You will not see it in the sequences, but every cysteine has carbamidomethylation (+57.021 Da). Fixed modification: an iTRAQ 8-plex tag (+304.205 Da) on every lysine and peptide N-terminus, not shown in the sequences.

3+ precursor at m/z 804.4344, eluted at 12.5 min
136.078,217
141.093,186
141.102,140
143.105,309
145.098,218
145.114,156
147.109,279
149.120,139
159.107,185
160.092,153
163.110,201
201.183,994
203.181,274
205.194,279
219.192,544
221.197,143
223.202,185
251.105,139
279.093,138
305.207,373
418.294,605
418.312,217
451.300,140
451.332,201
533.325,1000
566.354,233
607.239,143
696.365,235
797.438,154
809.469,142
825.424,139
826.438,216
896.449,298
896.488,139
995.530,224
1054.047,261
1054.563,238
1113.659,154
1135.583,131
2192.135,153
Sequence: IDYEAVSTDKDDK
Estimated probability: 99%
Calculated mass: 2410.2996 Da
Precursor error: -7.5 ppm
Explained intensity: 28%
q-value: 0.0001
Fragment assignments: 136.078 Imm-Y, 418.294 b(1), 533.325 b(2), 566.354 y(2), 825.424 b(4), 896.449 b(5), 995.530 b(6), 1113.659 y(4)

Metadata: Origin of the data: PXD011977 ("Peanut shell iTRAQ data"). The sample was prepared from Arachis hypogaea. The sample: run type: fraction series; material: shell; extract: high-pH reversed-phase peptide fraction; itraq channels: mixed treatment conditions. The digestion used trypsin. Spectrometer: TripleTOF 5600.